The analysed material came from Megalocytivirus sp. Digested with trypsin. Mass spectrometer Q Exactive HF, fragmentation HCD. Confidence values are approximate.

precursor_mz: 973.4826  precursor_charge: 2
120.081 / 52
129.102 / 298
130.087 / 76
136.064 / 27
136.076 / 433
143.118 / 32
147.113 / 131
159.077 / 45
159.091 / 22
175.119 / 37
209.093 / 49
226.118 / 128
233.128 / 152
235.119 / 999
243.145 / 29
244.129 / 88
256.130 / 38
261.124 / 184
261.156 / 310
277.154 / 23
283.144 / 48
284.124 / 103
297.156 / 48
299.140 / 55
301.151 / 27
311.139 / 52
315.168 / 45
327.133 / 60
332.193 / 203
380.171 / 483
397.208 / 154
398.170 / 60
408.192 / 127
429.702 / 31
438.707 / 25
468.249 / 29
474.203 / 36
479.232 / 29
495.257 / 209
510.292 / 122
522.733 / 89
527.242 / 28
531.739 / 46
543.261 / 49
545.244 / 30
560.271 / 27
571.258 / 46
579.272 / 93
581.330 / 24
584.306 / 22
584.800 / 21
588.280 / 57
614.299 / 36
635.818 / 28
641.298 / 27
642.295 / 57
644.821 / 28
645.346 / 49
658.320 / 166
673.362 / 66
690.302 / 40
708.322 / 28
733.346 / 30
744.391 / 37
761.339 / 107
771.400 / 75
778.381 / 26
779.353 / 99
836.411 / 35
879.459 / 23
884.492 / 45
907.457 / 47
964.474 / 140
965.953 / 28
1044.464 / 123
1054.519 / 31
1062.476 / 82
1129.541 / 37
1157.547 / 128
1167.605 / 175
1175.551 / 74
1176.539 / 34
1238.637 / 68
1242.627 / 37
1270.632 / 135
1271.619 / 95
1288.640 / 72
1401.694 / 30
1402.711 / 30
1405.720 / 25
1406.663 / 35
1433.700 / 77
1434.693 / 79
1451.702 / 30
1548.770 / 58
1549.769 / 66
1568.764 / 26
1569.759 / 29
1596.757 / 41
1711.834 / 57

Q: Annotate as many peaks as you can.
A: 120.081 = Imm-F, 129.102 = y1-H2O, 130.087 = y1-NH3, 136.076 = Imm-Y, 147.113 = y1, 233.128 = int PY-CO, 235.119 = b2, 243.145 = y2-H2O, 244.129 = y2-NH3, 256.130 = int PE(cam)-CO, 261.124 = int PY, 261.156 = y2, 277.154 = int LY, 283.144 = int YF-CO, 284.124 = int PE(cam), 299.140 = int YY-CO, 311.139 = int YF, 315.168 = y3-NH3, 327.133 = int YY, 332.193 = y3, 380.171 = b3-H2O, 397.208 = int PE(cam)L, 398.170 = int YYA, 408.192 = int PYF, 429.702 = b7-H2O(2+), 438.707 = b7(2+), 468.249 = int APE(cam)L, 474.203 = int YFY, 479.232 = int FYAP, 495.257 = y4, 510.292 = int PE(cam)LL, 522.733 = b8-H2O(2+), 527.242 = b4-H2O, 531.739 = b8(2+), 545.244 = b4, 571.258 = int PYFY, 579.272 = b9-H2O(2+), 584.306 = y9(2+), 588.280 = b9(2+), 635.818 = b10-H2O(2+), 641.298 = y5-NH3, 642.295 = int PYFYA, 644.821 = b10(2+), 658.320 = y5, 690.302 = b5-H2O, 708.322 = b5, 761.339 = b6-H2O, 771.400 = y6, 779.353 = b6, 884.492 = y7, 964.474 = parent-H2O(2+), 1044.464 = b8-H2O, 1062.476 = b8, 1157.547 = b9-H2O, 1167.605 = y9, 1175.551 = b9, 1238.637 = y10, 1270.632 = b10-H2O, 1288.640 = b10, 1401.694 = y11, 1433.700 = b11-H2O, 1434.693 = b11-H2O iso1, 1451.702 = b11, 1548.770 = y12, 1549.769 = y12 iso1, 1596.757 = b12-H2O, 1711.834 = y13

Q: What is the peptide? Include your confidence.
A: HPYFYAPE(cam)LLYYANK
ID confidence: strong, 90%
Alternative assignments: n/a

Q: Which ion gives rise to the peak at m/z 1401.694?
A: m/z 1401.694 is y11: the last 11 residues (YAPELLYYANK), charge 1+.